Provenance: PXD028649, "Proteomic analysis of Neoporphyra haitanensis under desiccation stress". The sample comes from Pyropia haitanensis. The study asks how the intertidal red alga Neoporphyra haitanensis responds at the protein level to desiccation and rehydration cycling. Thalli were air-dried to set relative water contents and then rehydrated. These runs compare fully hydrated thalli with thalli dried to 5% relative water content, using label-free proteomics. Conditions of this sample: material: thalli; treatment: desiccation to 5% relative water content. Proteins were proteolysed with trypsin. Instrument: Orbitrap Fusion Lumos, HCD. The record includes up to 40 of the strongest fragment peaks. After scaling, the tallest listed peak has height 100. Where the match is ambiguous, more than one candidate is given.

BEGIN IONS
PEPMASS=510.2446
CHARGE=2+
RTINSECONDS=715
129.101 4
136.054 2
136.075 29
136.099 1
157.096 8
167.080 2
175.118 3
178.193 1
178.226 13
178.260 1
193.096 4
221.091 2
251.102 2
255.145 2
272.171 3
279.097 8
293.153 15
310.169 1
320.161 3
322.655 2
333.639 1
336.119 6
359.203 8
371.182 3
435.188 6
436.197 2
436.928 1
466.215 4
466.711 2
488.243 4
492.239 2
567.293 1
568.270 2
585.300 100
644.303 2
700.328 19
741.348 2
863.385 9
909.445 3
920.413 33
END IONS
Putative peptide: VGYDPESPR
Posterior probability: 99%
Close rivals: -
Error: +2.6 ppm | Matched intensity: 85% | Bond coverage: 8 of 8 | From protein: Uncharacterized protein (I4F81_012795, A0ACC3CK66) | Observed mass: 1018.475 Da | Order not fixed by the main ion series: none
Fragment matches: 585.300 = y5 | 920.413 = y8 | 136.075 = Y immonium | 700.328 = y6 | 293.153 = y5^2 | 863.385 = y7 | 359.203 = y3 | 279.097 = int(YD) | 157.096 = b2 | 435.188 = b4 | 336.119 = int(GYD) | 488.243 = y4 | 129.101 = a2 | 193.096 = int(GY-CO) | 272.171 = y2 | 320.161 = b3 | 175.118 = y1 | 255.145 = y2-NH3 | 568.270 = y5-NH3 | 221.091 = int(GY) | 251.102 = int(YD-CO) | 567.293 = y5-H2O